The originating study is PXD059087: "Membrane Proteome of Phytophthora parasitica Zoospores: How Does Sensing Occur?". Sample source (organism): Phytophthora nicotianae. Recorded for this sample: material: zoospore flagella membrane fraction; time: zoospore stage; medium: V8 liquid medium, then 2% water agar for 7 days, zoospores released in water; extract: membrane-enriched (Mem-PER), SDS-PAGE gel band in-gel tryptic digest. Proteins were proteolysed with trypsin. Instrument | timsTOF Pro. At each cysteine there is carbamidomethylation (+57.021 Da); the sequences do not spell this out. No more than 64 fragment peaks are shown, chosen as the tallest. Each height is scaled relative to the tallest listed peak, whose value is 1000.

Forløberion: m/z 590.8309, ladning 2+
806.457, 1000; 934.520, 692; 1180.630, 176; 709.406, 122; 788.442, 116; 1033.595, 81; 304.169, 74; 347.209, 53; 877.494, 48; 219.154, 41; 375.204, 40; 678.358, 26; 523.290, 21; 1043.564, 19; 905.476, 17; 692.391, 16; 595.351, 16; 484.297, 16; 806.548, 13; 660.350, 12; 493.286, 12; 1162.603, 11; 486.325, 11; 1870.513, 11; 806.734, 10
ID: FVGAPPQLSHK
Certainty: confident, 99%
Modified residues: none
Formula: C55H85N15O14
Theoretical neutral mass: 1179.6400 Da
Fragment matches:
806.457, 1000 y7; 934.520, 692 y9; 1180.630, 176 ?; 709.406, 122 y6; 788.442, 116 y7-18; 1033.595, 81 y10; 304.169, 74 b3; 347.209, 53 a4; 877.494, 48 y8; 219.154, 41 a2; 375.204, 40 b4; 678.358, 26 ?; 523.290, 21 internal PPQLS; 1043.564, 19 ?; 905.476, 17 ?; 692.391, 16 y6-17; 595.351, 16 ?; 484.297, 16 y4; 806.548, 13 ?; 660.350, 12 internal PPQLSH; 493.286, 12 ?; 1162.603, 11 ?; 486.325, 11 ?; 1870.513, 11 ?; 806.734, 10 ?